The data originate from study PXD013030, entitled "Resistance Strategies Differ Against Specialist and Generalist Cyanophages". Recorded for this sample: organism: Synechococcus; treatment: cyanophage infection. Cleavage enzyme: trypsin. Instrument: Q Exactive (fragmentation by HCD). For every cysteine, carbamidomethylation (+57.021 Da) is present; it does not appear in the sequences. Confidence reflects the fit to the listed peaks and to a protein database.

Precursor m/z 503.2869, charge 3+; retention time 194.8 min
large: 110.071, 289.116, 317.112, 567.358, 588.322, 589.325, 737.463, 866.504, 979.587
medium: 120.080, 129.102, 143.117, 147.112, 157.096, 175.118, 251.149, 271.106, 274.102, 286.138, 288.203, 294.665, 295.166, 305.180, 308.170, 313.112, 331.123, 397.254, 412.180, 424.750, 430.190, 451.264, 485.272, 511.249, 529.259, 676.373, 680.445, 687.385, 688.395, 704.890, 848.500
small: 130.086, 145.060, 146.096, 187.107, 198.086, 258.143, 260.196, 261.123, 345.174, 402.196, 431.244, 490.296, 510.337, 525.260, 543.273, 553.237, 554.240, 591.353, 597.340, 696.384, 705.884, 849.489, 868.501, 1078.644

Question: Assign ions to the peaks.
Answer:
  147.112 y1 +K
  260.196 y2 +L
  397.254 y3 +H
  510.337 y4 +L
  567.358 y5 +G
  680.445 y6 +L
  737.463 y7 +G
  866.504 y8 +E
  979.587 y9 +L
  490.296 y9++
  1078.644 y10 +V
  597.340 y11++ +D
  676.373 y13++ +SA
  704.890 y14++ +G
  157.096 b2 +VG
  430.190 b5 +SAD
  529.259 b6 +V
  130.086 y1-NH3
  848.500 y8-H2O
  424.750 y8-H2O++
  412.180 b5-H2O
  511.249 b6-H2O
  129.102 a2
  402.196 a5
  145.060 internal GS
  251.149 internal LH
  274.102 internal SAD
  286.138 internal ADV
  308.170 internal GLH
  331.123 internal GSAD
  110.071 imm(H)

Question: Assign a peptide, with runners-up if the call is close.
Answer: VGSADVLEGLGLHLK
Confidence in the match: 99%